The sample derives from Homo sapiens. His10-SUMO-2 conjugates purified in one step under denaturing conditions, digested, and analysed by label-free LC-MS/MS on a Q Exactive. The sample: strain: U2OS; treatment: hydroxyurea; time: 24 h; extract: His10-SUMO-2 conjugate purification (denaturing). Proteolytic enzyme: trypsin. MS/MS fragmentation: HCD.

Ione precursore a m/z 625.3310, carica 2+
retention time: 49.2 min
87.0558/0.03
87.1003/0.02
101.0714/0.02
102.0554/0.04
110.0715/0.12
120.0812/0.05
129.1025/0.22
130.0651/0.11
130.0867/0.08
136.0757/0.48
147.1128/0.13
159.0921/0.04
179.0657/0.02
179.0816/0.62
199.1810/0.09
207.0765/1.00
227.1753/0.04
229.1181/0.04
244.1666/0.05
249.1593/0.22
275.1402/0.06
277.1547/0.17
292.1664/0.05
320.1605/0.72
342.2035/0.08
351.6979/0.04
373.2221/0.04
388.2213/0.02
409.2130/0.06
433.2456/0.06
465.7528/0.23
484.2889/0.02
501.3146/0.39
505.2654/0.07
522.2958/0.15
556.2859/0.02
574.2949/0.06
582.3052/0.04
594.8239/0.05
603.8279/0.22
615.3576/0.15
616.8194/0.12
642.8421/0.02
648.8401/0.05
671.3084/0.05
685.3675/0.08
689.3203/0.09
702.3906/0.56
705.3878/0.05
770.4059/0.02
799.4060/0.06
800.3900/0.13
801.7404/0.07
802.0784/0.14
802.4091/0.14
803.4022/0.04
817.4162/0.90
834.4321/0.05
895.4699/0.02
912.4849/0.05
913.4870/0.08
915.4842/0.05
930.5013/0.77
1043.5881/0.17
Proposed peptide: (carb)-YLLDSNPTRK 0.99
Calculated monoisotopic mass: 1248.6463 Da; Explained intensity: 76%; Backbone bonds with an ion: 7 of 9; Measured neutral mass: 1248.647 Da; Residues the ladder does not order: P7-R9
Fragment assignments:
87.0558  immonium N
129.1025  y1-H2O
130.0867  y1-NH3
136.0757  immonium Y
147.1128  y1
179.0816  a1
199.1810  internal LL-CO
207.0765  b1
227.1753  internal LL
229.1181  internal LD
292.1664  a2
320.1605  b2
342.2035  internal LLD
351.6979  y6++
409.2130  y7++
433.2456  b3
465.7528  y8++
484.2889  y4-NH3
501.3146  y4
522.2958  y9++
615.3576  y5
616.8194  prec-NH3++
685.3675  y6-NH3
702.3906  y6
799.4060  y7-H2O
800.3900  y7-NH3
817.4162  y7
912.4849  y8-H2O
930.5013  y8
1043.5881  y9